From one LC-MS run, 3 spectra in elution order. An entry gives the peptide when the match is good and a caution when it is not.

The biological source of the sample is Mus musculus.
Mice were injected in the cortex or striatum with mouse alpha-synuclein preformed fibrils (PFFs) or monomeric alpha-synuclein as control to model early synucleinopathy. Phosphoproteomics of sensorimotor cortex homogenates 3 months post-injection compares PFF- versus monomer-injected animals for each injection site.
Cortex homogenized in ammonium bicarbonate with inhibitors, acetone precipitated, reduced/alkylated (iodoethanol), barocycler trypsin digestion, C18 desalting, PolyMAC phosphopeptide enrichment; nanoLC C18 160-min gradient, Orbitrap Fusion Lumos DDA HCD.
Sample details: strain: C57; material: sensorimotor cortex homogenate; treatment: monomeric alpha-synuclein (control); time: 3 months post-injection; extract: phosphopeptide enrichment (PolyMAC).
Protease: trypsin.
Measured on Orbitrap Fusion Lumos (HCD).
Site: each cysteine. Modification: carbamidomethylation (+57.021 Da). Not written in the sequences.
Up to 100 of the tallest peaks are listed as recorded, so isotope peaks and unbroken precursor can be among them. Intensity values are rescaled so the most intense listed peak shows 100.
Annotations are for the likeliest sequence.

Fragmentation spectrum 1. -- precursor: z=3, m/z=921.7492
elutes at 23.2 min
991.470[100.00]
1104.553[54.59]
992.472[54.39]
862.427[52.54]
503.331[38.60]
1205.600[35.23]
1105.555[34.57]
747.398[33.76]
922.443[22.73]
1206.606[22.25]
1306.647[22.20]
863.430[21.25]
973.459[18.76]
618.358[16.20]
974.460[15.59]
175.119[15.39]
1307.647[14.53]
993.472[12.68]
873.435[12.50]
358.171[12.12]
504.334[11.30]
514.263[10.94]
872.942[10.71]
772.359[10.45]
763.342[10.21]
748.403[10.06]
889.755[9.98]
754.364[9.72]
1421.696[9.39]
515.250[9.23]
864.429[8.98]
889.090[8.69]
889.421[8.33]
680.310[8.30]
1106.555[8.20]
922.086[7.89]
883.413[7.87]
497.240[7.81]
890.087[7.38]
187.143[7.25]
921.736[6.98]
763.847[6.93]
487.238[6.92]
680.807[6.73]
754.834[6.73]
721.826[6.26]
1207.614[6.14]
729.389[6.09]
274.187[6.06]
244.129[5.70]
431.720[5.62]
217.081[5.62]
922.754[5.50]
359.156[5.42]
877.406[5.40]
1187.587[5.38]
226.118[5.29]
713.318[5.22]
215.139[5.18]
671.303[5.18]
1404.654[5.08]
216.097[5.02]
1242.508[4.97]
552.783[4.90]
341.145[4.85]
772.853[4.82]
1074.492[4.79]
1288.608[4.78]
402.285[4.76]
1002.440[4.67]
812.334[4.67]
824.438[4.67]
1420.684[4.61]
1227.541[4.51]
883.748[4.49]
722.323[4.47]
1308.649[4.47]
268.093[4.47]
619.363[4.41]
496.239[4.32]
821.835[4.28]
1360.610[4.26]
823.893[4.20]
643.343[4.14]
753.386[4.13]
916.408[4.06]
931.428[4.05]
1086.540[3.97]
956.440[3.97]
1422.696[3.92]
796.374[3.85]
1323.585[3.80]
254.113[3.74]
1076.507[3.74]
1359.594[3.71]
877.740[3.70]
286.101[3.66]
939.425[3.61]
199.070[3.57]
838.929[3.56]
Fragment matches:
y1 175.119
b2-H2O 226.118
b2 244.129
y4-NH3++ 254.113
b6++ 359.156
y5 671.303
y6-H2O 754.364
y6 772.359
y15++ 916.408
b16++ 931.428
Ranking:
1. DKEDTQVDSEARPM[Oxidation]KDETFGEYR at M+1, toss-up, 50%
Precursor neutral mass: 2762.226 Da (M+1 peak)

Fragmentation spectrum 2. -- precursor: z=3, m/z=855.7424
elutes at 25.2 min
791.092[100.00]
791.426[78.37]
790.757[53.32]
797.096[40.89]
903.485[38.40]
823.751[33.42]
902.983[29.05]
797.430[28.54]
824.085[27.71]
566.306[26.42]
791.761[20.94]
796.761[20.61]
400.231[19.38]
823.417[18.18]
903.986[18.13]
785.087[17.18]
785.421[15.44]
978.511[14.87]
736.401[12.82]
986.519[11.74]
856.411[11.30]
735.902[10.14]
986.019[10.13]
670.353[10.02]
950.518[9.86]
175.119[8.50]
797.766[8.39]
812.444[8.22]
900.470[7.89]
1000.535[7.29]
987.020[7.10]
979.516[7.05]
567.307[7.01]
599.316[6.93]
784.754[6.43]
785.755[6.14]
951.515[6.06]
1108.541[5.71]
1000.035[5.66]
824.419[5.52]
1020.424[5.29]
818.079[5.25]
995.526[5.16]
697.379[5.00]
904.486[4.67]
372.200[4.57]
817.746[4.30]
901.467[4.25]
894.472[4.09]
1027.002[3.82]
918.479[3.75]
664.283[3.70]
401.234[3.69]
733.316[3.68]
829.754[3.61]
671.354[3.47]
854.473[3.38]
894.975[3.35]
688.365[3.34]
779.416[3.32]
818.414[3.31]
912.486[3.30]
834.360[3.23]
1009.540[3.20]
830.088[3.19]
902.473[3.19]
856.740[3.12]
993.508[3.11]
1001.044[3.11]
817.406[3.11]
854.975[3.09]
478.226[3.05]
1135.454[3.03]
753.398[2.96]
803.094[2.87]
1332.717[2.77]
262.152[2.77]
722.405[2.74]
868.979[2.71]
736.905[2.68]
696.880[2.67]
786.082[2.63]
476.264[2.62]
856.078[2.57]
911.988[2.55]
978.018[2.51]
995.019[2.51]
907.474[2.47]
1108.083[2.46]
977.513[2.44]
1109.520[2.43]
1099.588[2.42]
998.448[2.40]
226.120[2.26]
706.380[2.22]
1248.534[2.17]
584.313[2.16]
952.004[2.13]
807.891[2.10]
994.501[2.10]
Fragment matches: no ion series assigned
Ranking: no confident match
Precursor neutral mass: 2564.205 Da

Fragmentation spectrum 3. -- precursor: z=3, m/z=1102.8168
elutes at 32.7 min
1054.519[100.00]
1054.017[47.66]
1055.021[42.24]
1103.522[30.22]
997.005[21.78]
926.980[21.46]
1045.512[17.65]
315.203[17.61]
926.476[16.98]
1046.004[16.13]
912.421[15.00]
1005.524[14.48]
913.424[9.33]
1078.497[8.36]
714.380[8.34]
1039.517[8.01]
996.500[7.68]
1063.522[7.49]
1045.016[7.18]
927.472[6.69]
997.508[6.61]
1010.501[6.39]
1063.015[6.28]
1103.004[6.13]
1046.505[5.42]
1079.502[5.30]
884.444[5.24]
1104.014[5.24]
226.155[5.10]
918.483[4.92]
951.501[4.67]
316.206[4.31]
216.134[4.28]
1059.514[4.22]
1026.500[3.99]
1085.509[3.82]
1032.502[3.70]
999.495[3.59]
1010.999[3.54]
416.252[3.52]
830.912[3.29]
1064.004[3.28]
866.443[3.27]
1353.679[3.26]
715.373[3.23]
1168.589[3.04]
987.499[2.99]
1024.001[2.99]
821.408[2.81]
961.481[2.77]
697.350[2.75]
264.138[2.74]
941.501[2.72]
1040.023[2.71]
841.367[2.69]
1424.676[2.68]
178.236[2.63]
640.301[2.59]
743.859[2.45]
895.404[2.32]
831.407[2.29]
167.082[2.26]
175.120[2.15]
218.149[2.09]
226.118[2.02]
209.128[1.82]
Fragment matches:
b2-NH3 209.128
y2 218.149
b2 226.155
y3 315.203
y3 M+1 316.206
y4 416.252
b6 640.301
b15++ 697.350
y7 714.380
b9 841.367
y9-H3PO4 884.444
b10-NH3 895.404
b10 912.421
b10 M+1 913.424
b12-H2O 1078.497
b12-H2O M+1 1079.502
y14-H3PO4 1353.679
Ranking:
1. KPGNNEGSGAPSPLSKS[Phospho]S[Phospho]PATTVTS[Phospho]PNSTPAK, long shot, 20%
2. KPGNNEGSGAPS[Phospho]PLSKSS[Phospho]PAT[Phospho]TVTSPNSTPAK, long shot, 15%
3. KPGNNEGSGAPS[Phospho]PLSKS[Phospho]S[Phospho]PATTVTSPNSTPAK, long shot, 15%
4. KPGNNEGSGAPSPLSKSS[Phospho]PAT[Phospho]TVTS[Phospho]PNSTPAK, long shot, 10%
Precursor neutral mass: 3305.429 Da